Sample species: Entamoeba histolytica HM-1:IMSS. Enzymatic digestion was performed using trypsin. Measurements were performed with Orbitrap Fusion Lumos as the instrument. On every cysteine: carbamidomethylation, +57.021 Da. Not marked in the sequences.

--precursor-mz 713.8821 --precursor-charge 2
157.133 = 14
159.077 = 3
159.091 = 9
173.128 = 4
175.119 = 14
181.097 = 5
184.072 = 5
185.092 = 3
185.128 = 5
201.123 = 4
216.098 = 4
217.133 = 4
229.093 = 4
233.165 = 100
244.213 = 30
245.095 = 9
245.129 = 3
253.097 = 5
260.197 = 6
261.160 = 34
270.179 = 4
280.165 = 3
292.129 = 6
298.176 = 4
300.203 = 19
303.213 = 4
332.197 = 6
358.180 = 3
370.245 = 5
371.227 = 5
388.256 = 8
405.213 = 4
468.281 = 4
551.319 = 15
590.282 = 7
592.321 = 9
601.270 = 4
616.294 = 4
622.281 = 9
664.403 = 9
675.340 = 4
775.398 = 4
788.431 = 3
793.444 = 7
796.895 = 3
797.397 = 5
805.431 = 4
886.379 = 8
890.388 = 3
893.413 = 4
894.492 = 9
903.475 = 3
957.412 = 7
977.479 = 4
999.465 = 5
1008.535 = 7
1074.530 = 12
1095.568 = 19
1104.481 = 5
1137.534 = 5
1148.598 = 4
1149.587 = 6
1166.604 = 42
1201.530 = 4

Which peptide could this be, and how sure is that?
FIASNTELYQIK, probability 99%

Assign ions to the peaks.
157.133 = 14 [internal IA-CO]
159.077 = 3 [internal AS]
159.091 = 9 [?]
173.128 = 4 [?]
175.119 = 14 [?]
181.097 = 5 [?]
184.072 = 5 [?]
185.092 = 3 [?]
185.128 = 5 [internal IA]
201.123 = 4 [?]
216.098 = 4 [internal NT]
217.133 = 4 [?]
229.093 = 4 [?]
233.165 = 100 [a2+]
244.213 = 30 [?]
245.095 = 9 [?]
245.129 = 3 [?]
253.097 = 5 [?]
260.197 = 6 [y2+]
261.160 = 34 [b2+]
270.179 = 4 [?]
280.165 = 3 [?]
292.129 = 6 [internal YQ]
298.176 = 4 [?]
300.203 = 19 [?]
303.213 = 4 [?]
332.197 = 6 [b3+]
358.180 = 3 [?]
370.245 = 5 [y3-H2O+]
371.227 = 5 [y3-NH3+]
388.256 = 8 [y3+]
405.213 = 4 [internal LYQ]
468.281 = 4 [?]
551.319 = 15 [y4+]
590.282 = 7 [?]
592.321 = 9 [?]
601.270 = 4 [?]
616.294 = 4 [?]
622.281 = 9 [?]
664.403 = 9 [y5+]
675.340 = 4 [?]
775.398 = 4 [?]
788.431 = 3 [?]
793.444 = 7 [y6+]
796.895 = 3 [?]
797.397 = 5 [?]
805.431 = 4 [?]
886.379 = 8 [?]
890.388 = 3 [?]
893.413 = 4 [?]
894.492 = 9 [y7+]
903.475 = 3 [?]
957.412 = 7 [?]
977.479 = 4 [?]
999.465 = 5 [?]
1008.535 = 7 [y8+]
1074.530 = 12 [?]
1095.568 = 19 [y9+]
1104.481 = 5 [?]
1137.534 = 5 [?]
1148.598 = 4 [y10-H2O+]
1149.587 = 6 [y10-NH3+]
1166.604 = 42 [y10+]
1201.530 = 4 [?]

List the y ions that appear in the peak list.
y2, y3, y4, y5, y6, y7, y8, y9 and y10.

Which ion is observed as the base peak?
m/z 233.165 is assigned as a2+, that is, the first 2 residues (FI), charge 1+, minus CO.